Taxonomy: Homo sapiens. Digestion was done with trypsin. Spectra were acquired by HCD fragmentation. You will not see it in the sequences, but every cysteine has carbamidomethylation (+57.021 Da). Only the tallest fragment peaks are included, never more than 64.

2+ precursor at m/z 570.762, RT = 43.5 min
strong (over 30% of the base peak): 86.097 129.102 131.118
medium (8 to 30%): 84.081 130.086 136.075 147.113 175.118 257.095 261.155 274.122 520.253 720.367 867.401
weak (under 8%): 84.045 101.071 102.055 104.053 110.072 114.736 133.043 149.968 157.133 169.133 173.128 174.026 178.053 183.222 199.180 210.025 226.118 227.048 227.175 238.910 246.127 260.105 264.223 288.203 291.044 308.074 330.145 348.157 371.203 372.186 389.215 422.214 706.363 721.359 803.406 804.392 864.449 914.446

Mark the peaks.
y1+ +K (147.11); y2+ +N (261.16); y3+ +Q (389.22); y4+ +M (520.25); y6+ +SL (720.37); y7+ +M(ox) (867.40); b2+ +LC (274.12); y1-H2O+ (129.10); y1-NH3+ (130.09); y3-H2O+ (371.20); y3-NH3+ (372.19); y7-CH4SO+ (803.41); a2+ (246.13); internal MQ (260.11); internal CM(ox) (308.07); internal M(ox)SL-H2O (330.15); internal M(ox)SL (348.16); imm(Q-NH3) (84.05); imm(K-NH3) (84.08); imm(L/I) (86.10); imm(Q) (101.07); imm(M) (104.05); imm(C(cam)) (133.04)

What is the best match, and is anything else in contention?
LCM(ox)SLMQNK (99%)